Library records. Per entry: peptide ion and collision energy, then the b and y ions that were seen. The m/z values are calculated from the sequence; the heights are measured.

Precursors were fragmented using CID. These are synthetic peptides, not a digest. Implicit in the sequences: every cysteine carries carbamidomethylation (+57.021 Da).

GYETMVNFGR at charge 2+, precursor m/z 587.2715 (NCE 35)
175.119 4 <y1>
221.092 14 <b2>
232.140 12 <y2>
296.664 1 <y5(2+)>
350.135 8 <b3>
362.184 5 <y6(2+)>
379.209 23 <y3>
412.708 1 <y7(2+)>
451.182 14 <b4>
477.229 13 <y8(2+)>
493.252 63 <y4>
558.761 100 <y9(2+)>
582.223 1 <b5>
592.320 30 <y5>
681.291 38 <b6>
723.361 27 <y6>
795.334 11 <b7>
824.408 54 <y7>
942.403 10 <b8>
953.451 18 <y8>
999.424 4 <b9>
1116.514 1 <y9>

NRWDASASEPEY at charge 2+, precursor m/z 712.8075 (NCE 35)
271.151 2 <b2>
311.124 3 <y2>
401.186 1 <b7(2+)>
408.177 71 <y3>
457.231 2 <b3>
509.223 3 <b9(2+)>
537.219 5 <y4>
557.749 4 <b10(2+)>
572.258 5 <b4>
622.271 19 <b11(2+)>
624.251 7 <y5>
643.295 9 <b5>
655.786 2 <y11(2+)>
695.288 33 <y6>
730.327 7 <b6>
782.320 6 <y7>
801.364 15 <b7>
853.357 2 <y8>
888.396 11 <b8>
968.384 2 <y9>
1017.438 100 <b9>
1114.491 1 <b10>
1154.464 2 <y10>
1243.534 2 <b11>

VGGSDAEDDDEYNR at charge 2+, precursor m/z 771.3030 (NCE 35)
289.162 8 <y2>
301.151 2 <b4>
416.178 14 <b5>
452.225 25 <y3>
487.215 7 <b6>
528.199 1 <y8(2+)>
581.268 25 <y4>
616.257 11 <b7>
621.231 2 <y10(2+)>
664.747 3 <y11(2+)>
693.258 12 <y12(2+)>
696.295 26 <y5>
721.769 25 <y13(2+)>
731.284 14 <b8>
811.322 39 <y6>
846.311 10 <b9>
926.349 100 <y7>
961.338 13 <b10>
1055.391 87 <y8>
1090.381 9 <b11>
1126.428 58 <y9>
1241.455 24 <y10>
1253.444 4 <b12>
1328.487 5 <y11>
1367.487 4 <b13>
1385.509 5 <y12>
1442.530 4 <y13>

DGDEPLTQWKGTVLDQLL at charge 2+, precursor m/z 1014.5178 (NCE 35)
288.083 1 <b3>
417.125 4 <b4>
488.271 8 <y4>
514.178 3 <b5>
601.356 15 <y5>
614.286 2 <b11(2+)>
627.262 12 <b6>
664.810 6 <b12(2+)>
700.424 12 <y6>
701.390 8 <y12(2+)>
714.344 7 <b13(2+)>
728.310 18 <b7>
801.472 19 <y7>
806.459 55 <y14(2+)>
828.399 25 <b15(2+)>
856.368 42 <b8>
858.493 42 <y8>
870.980 22 <y15(2+)>
928.494 21 <y16(2+)>
948.971 100 <b17(2+)>
957.004 29 <y17(2+)>
986.588 92 <y9>
1042.448 28 <b9>
1170.543 15 <b10>
1172.667 42 <y10>
1227.564 5 <b11>
1300.726 18 <y11>
1328.612 20 <b12>
1401.774 27 <y12>
1427.680 31 <b13>
1514.858 6 <y13>
1540.764 37 <b14>
1611.911 13 <y14>
1655.791 21 <b15>
1783.850 7 <b16>

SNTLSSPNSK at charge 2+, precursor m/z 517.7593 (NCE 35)
147.113 2 <y1>
202.082 24 <b2>
234.145 3 <y2>
303.130 30 <b3>
310.156 1 <y6(2+)>
366.698 4 <y7(2+)>
416.214 30 <b4>
417.222 25 <y8(2+)>
445.241 32 <y4>
474.243 21 <y9(2+)>
503.246 37 <b5>
532.273 41 <y5>
590.278 9 <b6>
619.305 100 <y6>
687.331 8 <b7>
732.389 40 <y7>
801.374 4 <b8>
833.436 55 <y8>
888.406 12 <b9>
947.479 1 <y9>

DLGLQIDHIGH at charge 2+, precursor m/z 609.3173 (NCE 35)
213.098 9 <y2>
229.118 18 <b2>
286.140 46 <b3>
289.638 1 <y5(2+)>
326.182 9 <y3>
346.180 1 <y6(2+)>
399.224 17 <b4>
410.209 8 <y7(2+)>
446.730 1 <b8(2+)>
463.241 19 <y4>
466.751 18 <y8(2+)>
495.262 100 <y9(2+)>
503.272 1 <b9(2+)>
527.282 13 <b5>
531.783 1 <b10(2+)>
551.804 52 <y10(2+)>
578.268 49 <y5>
640.366 10 <b6>
691.352 66 <y6>
755.393 5 <b7>
819.411 57 <y7>
892.452 10 <b8>
932.495 6 <y8>
989.516 25 <y9>
1005.536 14 <b9>
1062.558 24 <b10>

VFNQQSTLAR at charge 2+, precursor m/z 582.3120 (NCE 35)
175.119 5 <y1>
246.156 18 <y2>
247.144 25 <b2>
359.240 18 <y3>
361.187 10 <b3>
402.222 3 <y7(2+)>
459.244 97 <y8(2+)>
460.288 30 <y4>
489.246 20 <b4>
532.778 37 <y9(2+)>
547.320 68 <y5>
617.304 25 <b5>
675.378 62 <y6>
704.336 6 <b6>
803.437 40 <y7>
805.384 4 <b7>
917.480 100 <y8>
918.468 33 <b8>
989.505 12 <b9>
1064.548 1 <y9>

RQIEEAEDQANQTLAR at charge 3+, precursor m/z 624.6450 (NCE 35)
175.119 1 <y1>
180.124 1 <y3(2+)>
246.156 25 <y2>
264.150 1 <b4(2+)>
285.167 2 <b2>
294.677 2 <y5(2+)>
328.672 1 <b5(2+)>
351.698 9 <y6(2+)>
359.240 18 <y3>
364.190 4 <b6(2+)>
387.217 10 <y7(2+)>
398.251 15 <b3>
428.712 7 <b7(2+)>
451.246 9 <y8(2+)>
460.288 40 <y4>
486.225 19 <b8(2+)>
508.760 19 <y9(2+)>
527.294 7 <b4>
550.254 56 <b9(2+)>
573.281 10 <y10(2+)>
585.773 100 <b10(2+)>
588.346 23 <y5>
642.794 14 <b11(2+)>
656.336 12 <b5>
673.321 3 <y12(2+)>
702.389 52 <y6>
706.824 51 <b12(2+)>
727.373 18 <b6>
737.842 7 <y13(2+)>
757.348 39 <b13(2+)>
773.426 32 <y7>
794.384 3 <y14(2+)>
856.416 21 <b7>
858.413 4 <y15(2+)>
901.485 5 <y8>
971.443 9 <b8>
1016.512 4 <y9>
1099.501 7 <b9>
1145.555 1 <y10>
1170.539 4 <b10>
1284.582 1 <b11>

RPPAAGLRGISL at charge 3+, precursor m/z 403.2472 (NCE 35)
132.102 6 <y1>
176.111 1 <b3(2+)>
219.134 30 <y2>
247.148 1 <b5(2+)>
254.161 1 <b2>
273.174 1 <y5(2+)>
275.658 2 <b6(2+)>
329.716 1 <y6(2+)>
332.200 5 <b7(2+)>
332.218 5 <y3>
351.214 1 <b3>
358.227 5 <y7(2+)>
389.239 7 <y4>
393.745 4 <y8(2+)>
410.251 14 <b8(2+)>
422.251 2 <b4>
438.762 1 <b9(2+)>
477.790 2 <y10(2+)>
493.288 2 <b5>
495.304 100 <b10(2+)>
526.317 1 <y11(2+)>
538.820 74 <b11(2+)>
545.341 2 <y5>
550.310 1 <b6>
658.425 1 <y6>
663.394 1 <b7>
715.446 1 <y7>
786.483 1 <y8>

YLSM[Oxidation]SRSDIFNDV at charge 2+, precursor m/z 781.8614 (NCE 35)
233.113 1 <y2>
277.155 5 <b2>
347.156 10 <y3>
364.187 1 <b3>
421.197 1 <b7(2+)>
478.711 1 <b8(2+)>
483.238 1 <y8(2+)>
494.225 29 <y4>
511.222 3 <b4>
526.754 1 <y9(2+)>
535.253 4 <b9(2+)>
598.254 2 <b5>
600.272 4 <y10(2+)>
607.309 8 <y5>
608.787 11 <b10(2+)>
643.788 13 <y11(2+)>
665.808 27 <b11(2+)>
700.330 8 <y12(2+)>
722.336 7 <y6>
723.322 83 <b12(2+)>
754.355 24 <b6>
809.368 4 <y7>
841.387 15 <b7>
956.414 16 <b8>
965.469 5 <y8>
1052.501 9 <y9>
1069.498 100 <b9>
1199.536 5 <y10>
1216.567 35 <b10>
1286.568 16 <y11>
1330.610 4 <b11>
1399.652 1 <y12>
1445.637 1 <b12>

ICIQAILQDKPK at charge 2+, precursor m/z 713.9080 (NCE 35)
244.166 29 <y2>
274.122 31 <b2>
372.261 58 <y3>
387.206 28 <b3>
421.261 8 <y7(2+)>
456.779 19 <y8(2+)>
487.287 38 <y4>
515.265 21 <b4>
520.809 14 <y9(2+)>
577.351 46 <y10(2+)>
586.302 43 <b5>
592.329 31 <b10(2+)>
615.346 61 <y5>
657.366 100 <y11(2+)>
699.386 78 <b6>
728.430 72 <y6>
812.470 24 <b7>
841.514 62 <y7>
912.551 80 <y8>
940.528 50 <b8>
1040.610 71 <y9>
1055.555 45 <b9>
1153.694 68 <y10>
1183.650 33 <b10>
1280.703 31 <b11>

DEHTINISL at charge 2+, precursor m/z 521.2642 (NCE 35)
219.134 46 <y2>
242.095 1 <b4(2+)>
245.077 1 <b2>
332.218 5 <y3>
355.659 1 <b6(2+)>
382.136 1 <b3>
399.229 5 <y7(2+)>
412.201 11 <b7(2+)>
455.717 100 <b8(2+)>
483.183 1 <b4>
559.345 1 <y5>
596.267 8 <b5>
660.393 1 <y6>
710.310 11 <b6>
797.452 8 <y7>
823.394 92 <b7>
910.427 29 <b8>
926.494 1 <y8>

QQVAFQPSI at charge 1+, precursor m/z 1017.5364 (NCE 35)
316.187 7 <y3>
356.193 3 <b3>
427.230 7 <b4>
444.245 12 <y4>
574.298 22 <b5>
591.314 11 <y5>
662.351 7 <y6>
702.357 100 <b6>
761.419 13 <y7>
799.410 4 <b7>
886.442 11 <b8>
889.478 1 <y8>